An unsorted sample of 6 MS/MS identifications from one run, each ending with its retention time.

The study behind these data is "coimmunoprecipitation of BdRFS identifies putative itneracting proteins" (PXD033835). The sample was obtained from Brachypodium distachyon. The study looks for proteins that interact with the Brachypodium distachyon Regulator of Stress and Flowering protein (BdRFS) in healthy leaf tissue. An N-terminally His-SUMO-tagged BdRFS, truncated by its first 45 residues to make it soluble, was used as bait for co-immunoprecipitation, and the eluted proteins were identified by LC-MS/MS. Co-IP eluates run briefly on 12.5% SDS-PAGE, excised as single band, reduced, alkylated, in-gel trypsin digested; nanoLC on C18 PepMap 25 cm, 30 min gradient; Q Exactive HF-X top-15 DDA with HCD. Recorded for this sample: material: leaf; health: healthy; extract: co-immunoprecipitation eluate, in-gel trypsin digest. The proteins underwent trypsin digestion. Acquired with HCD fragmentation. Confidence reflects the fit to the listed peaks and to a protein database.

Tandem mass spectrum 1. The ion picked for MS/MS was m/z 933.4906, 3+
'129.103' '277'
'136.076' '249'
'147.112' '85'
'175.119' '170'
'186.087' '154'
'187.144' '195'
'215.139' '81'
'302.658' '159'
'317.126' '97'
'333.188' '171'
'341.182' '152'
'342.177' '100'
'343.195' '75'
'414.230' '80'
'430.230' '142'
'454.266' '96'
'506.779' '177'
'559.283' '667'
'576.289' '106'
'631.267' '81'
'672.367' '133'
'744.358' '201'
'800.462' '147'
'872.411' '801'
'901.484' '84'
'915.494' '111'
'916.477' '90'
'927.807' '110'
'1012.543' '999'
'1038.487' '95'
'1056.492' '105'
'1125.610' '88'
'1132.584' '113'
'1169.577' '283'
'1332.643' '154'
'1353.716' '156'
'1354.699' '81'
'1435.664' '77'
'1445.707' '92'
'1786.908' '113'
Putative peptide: RDEETLQPSIYLNNLPDKIPEGTR
Reliability: probable
Assigned peaks:
ion	m/z
immonium Y	136.076
y1	175.119
int. TL-CO	187.144
int. TL	215.139
y3	333.188
int. PDK	341.182
int. LNN	342.177
int. TLQ	343.195
int. LPDK	454.266
y9²⁺	506.779
y5	559.283
b10-H2O²⁺	576.289
b5	631.267
y6	672.367
b6	744.358
y7	800.462
b7	872.411
y8	915.494
precursor-NH3³⁺	927.807
y9	1012.543
b9-H2O	1038.487
b9	1056.492
b10	1169.577
b11	1332.643
y12	1353.716
b15	1786.908
Eluted at 23.1 min

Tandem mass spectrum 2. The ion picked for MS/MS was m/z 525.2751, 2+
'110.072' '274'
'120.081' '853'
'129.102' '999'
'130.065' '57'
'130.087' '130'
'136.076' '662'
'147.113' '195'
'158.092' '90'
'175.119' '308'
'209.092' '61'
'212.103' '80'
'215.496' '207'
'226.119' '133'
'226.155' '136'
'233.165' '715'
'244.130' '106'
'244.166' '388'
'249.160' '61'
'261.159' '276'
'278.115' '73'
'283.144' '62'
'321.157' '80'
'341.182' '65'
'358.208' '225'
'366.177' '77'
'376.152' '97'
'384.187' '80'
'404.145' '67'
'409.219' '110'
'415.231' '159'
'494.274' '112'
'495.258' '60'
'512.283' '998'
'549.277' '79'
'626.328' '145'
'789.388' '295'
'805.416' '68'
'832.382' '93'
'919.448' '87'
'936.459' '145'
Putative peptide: IFYNPGPNK
Reliability: confident
Assigned peaks:
ion	m/z
immonium F	120.081
y1-H2O	129.102
y1-NH3	130.087
immonium Y	136.076
y1	147.113
int. NP	212.103
a2	233.165
y2-NH3	244.130
b2	261.159
int. YN	278.115
y3-NH3	341.182
y3	358.208
int. NPGP	366.177
y4	415.231
y5-NH3	495.258
y5	512.283
y6	626.328
b7	789.388
y8	936.459
Eluted at 9.9 min

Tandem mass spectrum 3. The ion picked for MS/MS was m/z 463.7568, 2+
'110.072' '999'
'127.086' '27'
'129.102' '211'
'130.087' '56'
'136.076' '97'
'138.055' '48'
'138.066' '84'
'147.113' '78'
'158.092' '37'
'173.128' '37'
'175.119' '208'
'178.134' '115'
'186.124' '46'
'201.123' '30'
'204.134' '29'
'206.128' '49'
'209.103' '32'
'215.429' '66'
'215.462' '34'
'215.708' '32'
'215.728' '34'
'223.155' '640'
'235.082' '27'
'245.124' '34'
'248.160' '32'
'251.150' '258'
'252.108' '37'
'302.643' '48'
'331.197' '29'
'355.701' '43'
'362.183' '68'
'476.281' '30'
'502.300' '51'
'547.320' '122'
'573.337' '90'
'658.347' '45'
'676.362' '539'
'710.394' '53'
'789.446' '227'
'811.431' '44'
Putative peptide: HIEATLSR
Reliability: confident
Assigned peaks:
ion	m/z
immonium H	110.072
y1-NH3	158.092
int. LS-CO	173.128
y1	175.119
int. LS	201.123
a2	223.155
y2-NH3	245.124
b2	251.150
b3-H2O	362.183
y4	476.281
y5	547.320
y6-H2O	658.347
y6	676.362
y7	789.446
Eluted at 5.8 min

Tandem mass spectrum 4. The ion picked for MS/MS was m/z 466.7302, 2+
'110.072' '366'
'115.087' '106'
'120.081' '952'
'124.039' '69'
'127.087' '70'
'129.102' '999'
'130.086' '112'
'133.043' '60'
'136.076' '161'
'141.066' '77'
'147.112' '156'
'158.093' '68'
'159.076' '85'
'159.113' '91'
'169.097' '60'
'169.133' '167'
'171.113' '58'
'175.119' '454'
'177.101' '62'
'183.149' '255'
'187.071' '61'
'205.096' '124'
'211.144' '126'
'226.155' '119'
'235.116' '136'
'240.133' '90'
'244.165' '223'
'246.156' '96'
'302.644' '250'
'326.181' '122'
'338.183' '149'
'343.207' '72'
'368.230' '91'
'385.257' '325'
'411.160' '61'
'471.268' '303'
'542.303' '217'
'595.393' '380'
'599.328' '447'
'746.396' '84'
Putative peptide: ADFGAGAPAR
Reliability: probable
Assigned peaks:
ion	m/z
immonium F	120.081
y1-NH3	158.093
a2	159.076
y1	175.119
b2	187.071
int. APA	240.133
y2	246.156
y3-NH3	326.181
y3	343.207
y5	471.268
y6	542.303
y7	599.328
y8	746.396
Eluted at 7.2 min

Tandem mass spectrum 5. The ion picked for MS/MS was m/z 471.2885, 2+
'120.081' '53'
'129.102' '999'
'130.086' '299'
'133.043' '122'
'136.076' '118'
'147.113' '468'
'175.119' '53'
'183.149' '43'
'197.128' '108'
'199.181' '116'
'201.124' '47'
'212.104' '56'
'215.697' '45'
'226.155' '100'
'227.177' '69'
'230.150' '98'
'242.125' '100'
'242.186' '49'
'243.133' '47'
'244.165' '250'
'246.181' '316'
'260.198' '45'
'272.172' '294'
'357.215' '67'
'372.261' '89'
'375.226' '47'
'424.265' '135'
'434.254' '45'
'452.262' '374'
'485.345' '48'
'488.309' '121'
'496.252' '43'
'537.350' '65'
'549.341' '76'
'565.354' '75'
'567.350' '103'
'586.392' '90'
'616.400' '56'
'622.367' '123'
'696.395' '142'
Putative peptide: (pyro)-QLTKLEVK
Reliability: confident
Assigned peaks:
ion	m/z
y1-H2O	129.102
y1-NH3	130.086
y1	147.113
a2	197.128
y2	246.181
y3-H2O	357.215
y3	375.226
y4	488.309
b5-H2O	549.341
b5	567.350
y5	616.400
b6	696.395
Eluted at 16.2 min

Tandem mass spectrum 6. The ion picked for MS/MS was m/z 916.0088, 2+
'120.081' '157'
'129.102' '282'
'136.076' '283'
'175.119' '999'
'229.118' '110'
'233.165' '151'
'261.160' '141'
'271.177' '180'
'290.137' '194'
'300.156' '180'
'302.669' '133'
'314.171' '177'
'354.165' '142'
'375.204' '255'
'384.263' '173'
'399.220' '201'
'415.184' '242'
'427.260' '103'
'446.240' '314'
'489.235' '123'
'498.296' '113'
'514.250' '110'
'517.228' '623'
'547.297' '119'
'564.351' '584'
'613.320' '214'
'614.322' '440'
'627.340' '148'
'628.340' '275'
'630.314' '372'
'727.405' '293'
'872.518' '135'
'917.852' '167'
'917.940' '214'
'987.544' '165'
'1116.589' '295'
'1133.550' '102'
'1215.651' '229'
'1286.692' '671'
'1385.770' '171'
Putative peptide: LFNAVAVEDLIVKEDR
Reliability: confident
Assigned peaks:
ion	m/z
immonium F	120.081
y1	175.119
a2	233.165
b2	261.160
int. AVE	300.156
b3	375.204
int. AVED	415.184
b4	446.240
y5-H2O	628.340
y7	872.518
y8	987.544
y9	1116.589
y10	1215.651
y11	1286.692
y12	1385.770
Eluted at 28.7 min